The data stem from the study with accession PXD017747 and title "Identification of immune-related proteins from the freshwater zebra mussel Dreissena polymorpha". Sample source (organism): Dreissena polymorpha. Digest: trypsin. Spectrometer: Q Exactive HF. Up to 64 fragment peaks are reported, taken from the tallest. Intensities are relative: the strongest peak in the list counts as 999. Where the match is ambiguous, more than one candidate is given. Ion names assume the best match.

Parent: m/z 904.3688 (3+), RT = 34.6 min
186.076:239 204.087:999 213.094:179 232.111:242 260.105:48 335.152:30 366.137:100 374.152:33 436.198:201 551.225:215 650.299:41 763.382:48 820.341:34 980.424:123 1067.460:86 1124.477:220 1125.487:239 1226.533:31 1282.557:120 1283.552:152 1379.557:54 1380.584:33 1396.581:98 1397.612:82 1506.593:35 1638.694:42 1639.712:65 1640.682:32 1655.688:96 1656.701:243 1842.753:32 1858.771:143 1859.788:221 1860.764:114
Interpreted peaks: 335.152 [y2], 436.198 [y3], 551.225 [y4], 650.299 [y5], 763.382 [y6], 980.424 [y8], 1067.460 [y9], 1124.477 [y10], 1282.557 [y12], 1396.581 [y13], 260.105 [b2], 374.152 [b3], 1379.557 [y13-NH3], 232.111 [a2], 186.076 [ox HexNAc-H2O], 204.087 [ox HexNAc], 366.137 [ox HexHexNAc], 1655.688 [Y0], 1858.771 [Y1], 1125.487 [y10 iso1], 1283.552 [y12 iso1], 1859.788 [Y1 iso1]
Candidate: C[+57.0215]VNGTGSGC[+57.0215]LVDTC[+57.0215]R plus an N-glycan near 1054 Da; its composition is open, taking the precursor as the M+1 isotope peak (prob. 0.90)
Measured neutral mass: 2710.085 Da